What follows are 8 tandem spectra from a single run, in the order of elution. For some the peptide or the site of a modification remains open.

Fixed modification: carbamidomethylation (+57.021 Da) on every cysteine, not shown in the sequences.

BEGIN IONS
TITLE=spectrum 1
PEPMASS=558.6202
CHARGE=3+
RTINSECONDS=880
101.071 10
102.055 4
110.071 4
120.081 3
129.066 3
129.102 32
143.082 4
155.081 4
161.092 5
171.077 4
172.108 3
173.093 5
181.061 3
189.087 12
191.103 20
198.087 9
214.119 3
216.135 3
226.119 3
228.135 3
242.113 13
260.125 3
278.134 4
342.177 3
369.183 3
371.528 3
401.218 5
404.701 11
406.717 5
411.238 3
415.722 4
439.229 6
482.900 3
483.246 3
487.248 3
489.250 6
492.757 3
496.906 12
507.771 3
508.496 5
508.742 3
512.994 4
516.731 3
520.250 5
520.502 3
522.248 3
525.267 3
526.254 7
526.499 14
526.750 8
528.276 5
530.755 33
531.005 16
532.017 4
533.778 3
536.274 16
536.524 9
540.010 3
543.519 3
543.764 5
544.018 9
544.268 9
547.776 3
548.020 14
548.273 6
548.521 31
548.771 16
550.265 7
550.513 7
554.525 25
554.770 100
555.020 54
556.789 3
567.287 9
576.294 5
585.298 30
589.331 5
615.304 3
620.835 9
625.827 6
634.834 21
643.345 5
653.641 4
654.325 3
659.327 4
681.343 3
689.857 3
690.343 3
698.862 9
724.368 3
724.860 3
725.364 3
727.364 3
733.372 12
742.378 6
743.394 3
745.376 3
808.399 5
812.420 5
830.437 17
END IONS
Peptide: SKKTGSPGSPGAGGVQSTA 99%
Elemental formula: C68H116N22O27; Theoretical neutral mass: 1672.8380 Da; Error: +0.4 ppm; Bonds covered: 10 of 18; From protein: Cytoplasmic dynein 1 light intermediate chain 2 (DYNC1LI2, O43237); Termini: one end was not made by the enzyme
Assigned peaks: 101.07 is immonium Q | 173.09 is y(2)-H2O | 191.10 is y(2) | 214.12 is internal GGV | 216.14 is b(2) | 226.12 is internal PGA | 242.11 is internal GSP | 260.13 is y(3)-H2O | 278.13 is y(3) | 342.18 is internal GGVQ | 406.72 is b(9)-H2O++ | 415.72 is b(9)++ | 439.23 is internal PGAGGV | 487.25 is y(5)-H2O | 492.76 is b(11)++ | 528.28 is b(12)++ | 544.27 is y(6)-H2O | 547.78 is b(13)-H2O++ | 548.27 is b(13)-NH3++ | 556.79 is b(13)++ | 576.29 is b(14)-H2O++ | 585.30 is b(14)++ | 589.33 is b(6) | 625.83 is b(15)-H2O++ | 634.83 is b(15)++ | 689.86 is b(16)-H2O++ | 690.34 is y(8) | 698.86 is b(16)++ | 733.37 is b(17)-H2O++ | 742.38 is b(17)++ | 812.42 is b(9)-H2O | 830.44 is b(9)

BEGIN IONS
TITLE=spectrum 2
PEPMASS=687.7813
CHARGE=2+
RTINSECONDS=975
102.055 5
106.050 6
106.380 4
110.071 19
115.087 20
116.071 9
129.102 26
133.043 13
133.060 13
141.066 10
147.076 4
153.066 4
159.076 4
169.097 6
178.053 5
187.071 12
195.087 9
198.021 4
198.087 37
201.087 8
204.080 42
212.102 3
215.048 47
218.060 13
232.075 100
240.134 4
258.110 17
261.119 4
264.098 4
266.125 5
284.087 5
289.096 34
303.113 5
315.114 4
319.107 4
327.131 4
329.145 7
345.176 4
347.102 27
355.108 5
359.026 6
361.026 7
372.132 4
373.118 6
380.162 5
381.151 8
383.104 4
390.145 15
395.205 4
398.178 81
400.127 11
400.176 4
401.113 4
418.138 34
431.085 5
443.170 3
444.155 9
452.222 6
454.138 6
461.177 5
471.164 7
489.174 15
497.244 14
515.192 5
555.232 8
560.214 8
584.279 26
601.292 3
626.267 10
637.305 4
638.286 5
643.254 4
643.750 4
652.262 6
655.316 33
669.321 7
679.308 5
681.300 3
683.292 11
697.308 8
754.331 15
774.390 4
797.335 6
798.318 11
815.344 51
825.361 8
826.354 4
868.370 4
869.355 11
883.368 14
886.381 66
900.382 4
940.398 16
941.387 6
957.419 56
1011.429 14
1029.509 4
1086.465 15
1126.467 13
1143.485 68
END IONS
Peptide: ACGEAACASVHGAN 99%
Elemental formula: C52H83N19O21S2; Theoretical neutral mass: 1373.5452 Da; Error: +2.0 ppm; Bonds covered: 12 of 13; From protein: Succinate dehydrogenase [ubiquinone] flavoprotein subunit, mitochondrial (SDHA, P31040); Termini: one end was not made by the enzyme
Assigned peaks: 102.06 is immonium E | 110.07 is immonium H | 133.04 is immonium C(cam) | 133.06 is y(1) | 141.07 is internal AS-H2O | 159.08 is internal AS | 187.07 is y(2)-NH3 | 195.09 is internal HG | 201.09 is internal EA | 204.08 is a(2) | 218.06 is internal CG | 232.08 is b(2) | 258.11 is internal GEA | 261.12 is y(3) | 266.13 is internal HGA | 289.10 is b(3) | 303.11 is internal AAC | 319.11 is internal CAS | 329.15 is internal GEAA | 347.10 is internal CGE | 381.15 is y(4)-NH3 | 390.15 is a(4) | 395.21 is internal ASVH | 398.18 is y(4) | 400.13 is b(4)-H2O | 418.14 is b(4) | 461.18 is a(5) | 471.16 is b(5)-H2O | 489.17 is b(5) | 497.24 is y(5) | 560.21 is b(6) | 584.28 is y(6) | 637.31 is y(7)-H2O | 638.29 is y(7)-NH3 | 643.25 is y(13)-H2O++ | 643.75 is y(13)-NH3++ | 652.26 is y(13)++ | 655.32 is y(7) | 797.34 is y(8)-H2O | 798.32 is y(8)-NH3 | 815.34 is y(8) | 868.37 is y(9)-H2O | 869.36 is y(9)-NH3 | 886.38 is y(9) | 940.40 is y(10)-NH3 | 957.42 is y(10) | 1086.47 is y(11) | 1126.47 is y(12)-NH3 | 1143.49 is y(12)

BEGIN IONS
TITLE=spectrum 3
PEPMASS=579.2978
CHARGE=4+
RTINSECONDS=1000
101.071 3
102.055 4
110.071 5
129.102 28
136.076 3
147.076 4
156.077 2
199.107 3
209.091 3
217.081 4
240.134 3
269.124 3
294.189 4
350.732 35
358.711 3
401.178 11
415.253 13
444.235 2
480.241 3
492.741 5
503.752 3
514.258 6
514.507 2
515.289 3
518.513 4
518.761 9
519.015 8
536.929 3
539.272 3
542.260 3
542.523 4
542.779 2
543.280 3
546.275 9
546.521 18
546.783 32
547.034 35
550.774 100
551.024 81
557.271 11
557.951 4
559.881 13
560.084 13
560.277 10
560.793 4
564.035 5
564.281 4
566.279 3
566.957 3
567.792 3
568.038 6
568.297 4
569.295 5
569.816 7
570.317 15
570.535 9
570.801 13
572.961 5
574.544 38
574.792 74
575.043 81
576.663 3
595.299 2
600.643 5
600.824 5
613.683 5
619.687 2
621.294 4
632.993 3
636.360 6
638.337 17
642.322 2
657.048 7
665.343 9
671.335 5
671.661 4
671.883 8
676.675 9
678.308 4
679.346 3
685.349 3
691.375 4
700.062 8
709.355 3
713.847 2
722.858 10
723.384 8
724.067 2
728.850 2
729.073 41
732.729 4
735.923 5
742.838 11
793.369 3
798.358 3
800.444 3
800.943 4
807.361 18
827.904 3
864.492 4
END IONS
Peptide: ERDLQARDEQNEEKRRQL as its M+1 isotope 99%
Elemental formula: C92H157N35O35; Theoretical neutral mass: 2312.1581 Da; Bonds covered: 13 of 17; From protein: Myosin-11 (MYH11, P35749)
Assigned peaks: 101.07 is immonium Q | 102.06 is a(1) | 269.12 is b(2)-NH3 | 350.73 is y(5)++ | 401.18 is b(3) | 415.25 is y(6)++ | 492.74 is b(8)++ | 514.26 is b(4) | 546.78 is y(17)++++ | 547.03 is y(17)++++ M+1 | 557.27 is b(9)++ | 557.95 is y(13)+++ | 574.54 is precursor-H2O++++ | 574.79 is precursor-NH3++++ | 575.04 is precursor-NH3++++ M+1 | 600.64 is y(14)+++ | 600.82 is y(9)++ | 621.29 is b(10)++ | 638.34 is y(15)+++ | 642.32 is b(5) | 665.34 is y(10)++ | 676.68 is y(16)+++ | 678.31 is b(11)++ | 685.35 is b(16)+++ | 713.85 is y(11)-H2O++ | 722.86 is y(11)++ | 742.84 is b(12)++ | 798.36 is b(13)-H2O++ | 807.36 is b(13)++ | 827.90 is y(13)-NH3++

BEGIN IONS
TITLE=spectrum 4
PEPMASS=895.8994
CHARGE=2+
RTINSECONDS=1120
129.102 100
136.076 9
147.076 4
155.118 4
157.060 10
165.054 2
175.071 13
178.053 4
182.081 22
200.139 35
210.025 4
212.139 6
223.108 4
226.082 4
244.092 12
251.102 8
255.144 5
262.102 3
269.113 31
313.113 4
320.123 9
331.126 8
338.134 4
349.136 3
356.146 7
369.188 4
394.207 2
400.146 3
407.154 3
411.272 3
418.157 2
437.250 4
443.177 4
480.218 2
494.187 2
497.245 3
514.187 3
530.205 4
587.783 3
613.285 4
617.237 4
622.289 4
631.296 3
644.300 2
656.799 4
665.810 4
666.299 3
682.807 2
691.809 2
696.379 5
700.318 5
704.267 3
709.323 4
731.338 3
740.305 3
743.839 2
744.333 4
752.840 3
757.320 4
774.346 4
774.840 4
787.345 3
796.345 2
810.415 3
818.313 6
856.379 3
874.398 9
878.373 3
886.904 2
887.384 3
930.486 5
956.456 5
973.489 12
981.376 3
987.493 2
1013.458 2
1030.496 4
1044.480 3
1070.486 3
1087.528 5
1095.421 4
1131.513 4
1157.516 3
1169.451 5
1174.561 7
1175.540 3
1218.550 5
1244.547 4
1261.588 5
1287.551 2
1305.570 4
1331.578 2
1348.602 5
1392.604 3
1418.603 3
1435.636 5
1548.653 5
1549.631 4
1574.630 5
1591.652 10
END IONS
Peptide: AKPR[Deamidated]NQGGYGGSSSSSSY 50%; or AKPRN[Deamidated]QGGYGGSSSSSSY 25%; or AKPRNQ[Deamidated]GGYGGSSSSSSY 10%
The site of the modification is ambiguous.
Assigned peaks under the best match: 136.08 is immonium Y | 147.08 is internal SS-CO | 157.06 is internal SS-H2O | 175.07 is internal SS | 182.08 is y(1) | 200.14 is b(2) | 244.09 is internal SSS-H2O | 251.10 is y(2)-H2O | 255.14 is internal PR[Deamidated] | 262.10 is internal SSS | 269.11 is y(2) | 338.13 is y(3)-H2O | 349.14 is internal SSSS | 356.15 is y(3) | 369.19 is internal PR[Deamidated]N | 437.25 is b(4)-NH3 | 443.18 is y(4) | 497.25 is internal PR[Deamidated]NQ | 530.21 is y(5) | 587.78 is b(12)++ | 617.24 is y(6) | 622.29 is b(13)-H2O++ | 631.30 is b(13)++ | 665.81 is b(14)-H2O++ | 666.30 is b(14)-NH3++ | 696.38 is b(6) | 704.27 is y(7) | 709.32 is b(15)-H2O++ | 752.84 is b(16)-H2O++ | 796.35 is y(16)++ | 810.42 is b(8) | 818.31 is y(9) | 886.90 is precursor-H2O++ | 887.38 is precursor-NH3++ | 956.46 is b(9)-NH3 | 973.49 is b(9) | 981.38 is y(10) | 1030.50 is b(10) | 1070.49 is b(11)-NH3 | 1087.53 is b(11) | 1095.42 is y(12) | 1157.52 is b(12)-NH3 | 1174.56 is b(12) | 1244.55 is b(13)-NH3 | 1261.59 is b(13) | 1331.58 is b(14)-NH3 | 1348.60 is b(14) | 1418.60 is b(15)-NH3 | 1435.64 is b(15) | 1574.63 is y(16)-NH3 | 1591.65 is y(16)

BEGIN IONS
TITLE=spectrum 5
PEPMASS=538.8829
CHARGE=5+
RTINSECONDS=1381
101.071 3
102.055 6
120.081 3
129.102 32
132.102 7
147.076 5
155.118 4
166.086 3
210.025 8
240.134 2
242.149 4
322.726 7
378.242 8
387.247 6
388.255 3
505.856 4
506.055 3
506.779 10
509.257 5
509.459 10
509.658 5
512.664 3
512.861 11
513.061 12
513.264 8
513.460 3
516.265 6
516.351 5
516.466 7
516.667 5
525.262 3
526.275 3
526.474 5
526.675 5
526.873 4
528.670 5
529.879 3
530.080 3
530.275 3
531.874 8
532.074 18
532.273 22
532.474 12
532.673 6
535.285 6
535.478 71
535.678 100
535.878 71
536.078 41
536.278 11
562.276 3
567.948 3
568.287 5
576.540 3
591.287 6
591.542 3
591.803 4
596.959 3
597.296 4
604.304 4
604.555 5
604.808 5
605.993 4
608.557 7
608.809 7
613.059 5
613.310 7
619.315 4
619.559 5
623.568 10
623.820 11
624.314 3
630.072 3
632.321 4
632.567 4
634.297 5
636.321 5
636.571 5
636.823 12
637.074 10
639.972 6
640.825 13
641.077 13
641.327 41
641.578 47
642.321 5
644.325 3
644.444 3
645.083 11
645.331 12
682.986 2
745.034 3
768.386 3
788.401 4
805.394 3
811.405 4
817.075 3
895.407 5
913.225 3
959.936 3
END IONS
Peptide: KAQFERDLQGRDEQSEEKKKQL 95%
Elemental formula: C113H188N36O40; Theoretical neutral mass: 2689.3784 Da; Error: -0.1 ppm; Bonds covered: 13 of 21; From protein: Myosin-9 (MYH9, P35579); Termini: one end was not made by the enzyme
Assigned peaks: 101.07 is immonium Q | 102.06 is immonium E | 120.08 is immonium F | 132.10 is y(1) | 242.15 is y(2)-H2O | 322.73 is y(5)++ | 378.24 is y(6)-H2O++ | 387.25 is y(6)++ | 388.26 is y(3) | 513.26 is y(21)^5 | 513.46 is y(21)^5 M+1 | 516.35 is y(4) | 525.26 is b(13)+++ | 535.29 is precursor-H2O^5 | 535.48 is precursor-NH3^5 | 535.68 is precursor-NH3^5 M+1 | 535.88 is precursor-NH3^5 M+2 | 536.08 is precursor-NH3^5 M+3 | 567.95 is b(14)+++ | 568.29 is b(14)+++ M+1 | 596.96 is b(15)+++ | 597.30 is b(15)+++ M+1 | 604.30 is b(5) | 605.99 is y(15)+++ | 639.97 is b(16)+++ | 644.33 is y(16)+++ | 644.44 is y(5) | 682.99 is b(17)+++ | 768.39 is b(19)+++ | 788.40 is y(19)+++

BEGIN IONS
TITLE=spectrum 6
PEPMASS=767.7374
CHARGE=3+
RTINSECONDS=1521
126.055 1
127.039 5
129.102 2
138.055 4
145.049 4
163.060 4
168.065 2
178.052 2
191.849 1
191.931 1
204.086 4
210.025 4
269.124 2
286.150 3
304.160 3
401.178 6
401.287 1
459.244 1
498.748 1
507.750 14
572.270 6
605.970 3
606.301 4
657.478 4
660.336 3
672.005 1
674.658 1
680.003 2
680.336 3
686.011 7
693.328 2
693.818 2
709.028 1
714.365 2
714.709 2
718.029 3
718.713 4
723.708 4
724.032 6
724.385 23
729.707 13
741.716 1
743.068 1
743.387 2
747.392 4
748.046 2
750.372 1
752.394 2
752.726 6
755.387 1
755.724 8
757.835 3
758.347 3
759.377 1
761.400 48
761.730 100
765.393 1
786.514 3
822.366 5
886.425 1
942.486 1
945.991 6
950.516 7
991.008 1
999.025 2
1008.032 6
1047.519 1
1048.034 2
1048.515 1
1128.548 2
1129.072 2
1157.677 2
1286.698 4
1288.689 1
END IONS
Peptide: ERDLQTRDEQNEEKKRLL as its M+1 isotope 99%
Elemental formula: C94H162N32O35; Theoretical neutral mass: 2299.1880 Da; Bonds covered: 10 of 17; From protein: Myosin-10 (MYH10, P35580)
Assigned peaks: 269.12 is b(2)-NH3 | 286.15 is b(2) | 401.18 is b(3) | 401.29 is y(3) | 498.75 is b(8)-H2O++ | 507.75 is b(8)++ | 572.27 is b(9)++ | 657.48 is y(5) | 693.33 is b(11)++ | 724.39 is y(17)+++ | 757.84 is b(12)++ | 761.40 is precursor-H2O+++ | 761.73 is precursor-NH3+++ | 786.51 is y(6) | 822.37 is b(13)++ | 886.43 is b(14)++ | 950.52 is y(15)++ | 999.03 is y(16)-H2O++ | 1008.03 is y(16)++ | 1157.68 is y(9) | 1286.70 is y(10)

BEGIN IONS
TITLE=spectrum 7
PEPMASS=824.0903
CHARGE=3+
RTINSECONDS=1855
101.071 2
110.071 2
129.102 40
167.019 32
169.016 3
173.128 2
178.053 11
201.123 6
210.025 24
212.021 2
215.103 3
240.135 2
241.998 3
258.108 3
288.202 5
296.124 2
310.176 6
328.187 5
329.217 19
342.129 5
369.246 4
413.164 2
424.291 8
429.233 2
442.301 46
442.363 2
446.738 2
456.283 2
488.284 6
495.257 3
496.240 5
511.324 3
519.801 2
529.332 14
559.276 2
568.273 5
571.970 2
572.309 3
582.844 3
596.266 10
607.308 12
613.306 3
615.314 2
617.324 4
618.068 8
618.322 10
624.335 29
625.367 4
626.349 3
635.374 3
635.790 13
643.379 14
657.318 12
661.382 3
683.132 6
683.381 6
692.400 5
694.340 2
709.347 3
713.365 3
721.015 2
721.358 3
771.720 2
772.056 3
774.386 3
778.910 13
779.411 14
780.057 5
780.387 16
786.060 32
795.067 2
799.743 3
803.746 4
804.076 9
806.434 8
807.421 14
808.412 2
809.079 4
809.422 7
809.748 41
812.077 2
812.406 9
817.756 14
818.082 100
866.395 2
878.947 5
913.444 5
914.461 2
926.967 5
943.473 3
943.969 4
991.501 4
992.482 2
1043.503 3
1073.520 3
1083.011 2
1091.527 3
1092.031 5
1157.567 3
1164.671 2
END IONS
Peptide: RARAEEAEAQKRQAQEEAERL as its M+1 isotope 90%
Elemental formula: C99H169N37O37; Theoretical neutral mass: 2468.2480 Da; Bonds covered: 10 of 20; From protein: Plectin (PLEC, Q15149)
Assigned peaks: 101.07 is immonium Q | 288.20 is y(2) | 488.28 is y(4) | 615.31 is y(10)++ | 617.32 is y(5) | 618.32 is y(5) M+1 | 713.37 is b(6) | 771.72 is y(20)+++ | 772.06 is y(20)+++ M+1 | 778.91 is y(13)++ | 779.41 is y(13)++ M+1 | 817.76 is precursor-H2O+++ | 818.08 is precursor-NH3+++ | 878.95 is y(15)++ | 913.44 is b(8) | 926.97 is b(16)++ | 943.47 is y(16)++ | 943.97 is y(16)++ M+1 | 991.50 is b(17)++ | 1043.50 is y(18)++ | 1073.52 is y(9) | 1083.01 is b(19)-NH3++ | 1091.53 is b(19)++ | 1092.03 is b(19)++ M+1

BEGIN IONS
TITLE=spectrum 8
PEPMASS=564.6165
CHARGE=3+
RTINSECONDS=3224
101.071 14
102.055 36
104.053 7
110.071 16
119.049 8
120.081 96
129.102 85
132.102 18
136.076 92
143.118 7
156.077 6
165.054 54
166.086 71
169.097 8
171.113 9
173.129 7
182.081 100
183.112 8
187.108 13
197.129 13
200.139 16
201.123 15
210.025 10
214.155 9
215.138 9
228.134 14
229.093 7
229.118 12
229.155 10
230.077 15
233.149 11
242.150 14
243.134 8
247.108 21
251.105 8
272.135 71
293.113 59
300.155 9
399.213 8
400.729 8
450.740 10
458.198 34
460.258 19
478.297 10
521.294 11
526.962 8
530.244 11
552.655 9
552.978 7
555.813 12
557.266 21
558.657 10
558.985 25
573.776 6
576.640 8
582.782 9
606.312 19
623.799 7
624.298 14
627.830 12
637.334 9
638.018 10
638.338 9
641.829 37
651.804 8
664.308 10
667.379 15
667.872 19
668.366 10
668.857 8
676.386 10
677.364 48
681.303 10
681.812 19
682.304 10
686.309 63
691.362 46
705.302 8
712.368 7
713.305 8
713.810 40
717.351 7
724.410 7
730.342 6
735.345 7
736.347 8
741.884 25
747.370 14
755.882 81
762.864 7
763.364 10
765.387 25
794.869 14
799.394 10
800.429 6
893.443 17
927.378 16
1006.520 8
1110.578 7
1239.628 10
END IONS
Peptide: RN[Deamidated]ADVELQQRAVEY 99%
Elemental formula: C71H114N22O26; Theoretical neutral mass: 1690.8275 Da; Error: +0.1 ppm; Bonds covered: 11 of 13
Assigned peaks: 101.07 is immonium Q | 102.06 is immonium E | 136.08 is immonium Y | 182.08 is y(1) | 272.14 is b(2) | 293.11 is y(2)-H2O | 300.16 is internal AVE | 458.20 is b(4) | 557.27 is b(5) | 606.31 is b(10)++ | 637.33 is y(5) | 641.83 is b(11)++ | 686.31 is b(6) | 691.36 is b(12)++ | 747.37 is y(6)-H2O | 755.88 is b(13)++ | 765.39 is y(6) | 799.39 is b(7) | 893.44 is y(7) | 1006.52 is y(8)

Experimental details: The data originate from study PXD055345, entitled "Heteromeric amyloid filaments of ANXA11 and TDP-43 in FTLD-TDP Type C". Source organism: Homo sapiens. The sample: material: prefrontal cortex, sarkosyl-insoluble filament extract; clinical group: FTLD-TDP type C; extract: sarkosyl-insoluble, chymotrypsin digest; fraction: 1. The proteins had been digested by chymotrypsin. Instrument used: Q Exactive Plus. Fragmentation used: HCD.